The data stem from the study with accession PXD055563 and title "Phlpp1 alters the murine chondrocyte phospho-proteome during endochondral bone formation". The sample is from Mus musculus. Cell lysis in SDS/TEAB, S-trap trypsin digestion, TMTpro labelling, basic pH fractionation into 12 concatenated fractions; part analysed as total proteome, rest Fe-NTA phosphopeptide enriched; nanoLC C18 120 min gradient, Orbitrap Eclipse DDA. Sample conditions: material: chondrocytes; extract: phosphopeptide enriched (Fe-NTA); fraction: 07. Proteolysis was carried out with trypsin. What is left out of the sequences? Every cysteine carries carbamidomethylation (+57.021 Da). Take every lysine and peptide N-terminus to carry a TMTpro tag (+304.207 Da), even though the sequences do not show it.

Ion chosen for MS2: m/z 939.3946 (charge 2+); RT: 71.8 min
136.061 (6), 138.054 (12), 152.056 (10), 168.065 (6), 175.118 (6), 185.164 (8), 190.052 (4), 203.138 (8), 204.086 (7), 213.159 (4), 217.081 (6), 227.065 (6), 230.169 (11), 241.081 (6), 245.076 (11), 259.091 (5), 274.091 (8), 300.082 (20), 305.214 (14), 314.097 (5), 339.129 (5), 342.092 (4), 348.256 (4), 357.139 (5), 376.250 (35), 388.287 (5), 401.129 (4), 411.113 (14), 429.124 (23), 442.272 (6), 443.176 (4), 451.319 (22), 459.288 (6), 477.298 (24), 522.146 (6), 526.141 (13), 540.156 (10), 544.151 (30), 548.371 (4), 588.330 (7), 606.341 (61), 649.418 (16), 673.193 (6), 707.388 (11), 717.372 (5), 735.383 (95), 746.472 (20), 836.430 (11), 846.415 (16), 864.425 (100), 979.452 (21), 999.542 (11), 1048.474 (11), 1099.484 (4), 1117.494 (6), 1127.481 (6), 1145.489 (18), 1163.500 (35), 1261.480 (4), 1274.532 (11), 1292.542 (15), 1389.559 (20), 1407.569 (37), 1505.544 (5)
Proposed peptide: ATEEEDS[Phospho]DEDAVLA [firm, 99%]
Modifications: phosphorylation on S7 | Matched intensity: 61% | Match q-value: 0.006 | Protein match: Ran-binding protein 3 (Ranbp3, Q9CT10) | Protein positions: 457-470 | Precursor neutral mass: 1876.775 Da | Cleavage: one end was not made by the enzyme
Annotation: y2 = 203.138; b1 = 376.250; b2 = 477.298; b3 = 606.341; b4 = 735.383; b5 = 864.425; b6 = 979.452; b8 = 1261.480; b10 = 1505.544; b2-18 = 459.288; b3-18 = 588.330; b4-18 = 717.372; b5-18 = 846.415; b7-98 = 1048.474; b8-98 = 1163.500; b9-98 = 1292.542; b10-98 = 1407.569; a1 = 348.256; a4 = 707.388; a5 = 836.430; VL-28 internal = 185.164; VL internal = 213.159; ED-28 internal = 217.081; ED-18 internal = 227.065; EE-18 internal = 241.081; ED internal = 245.076; EE internal = 259.091; whole tag = 305.214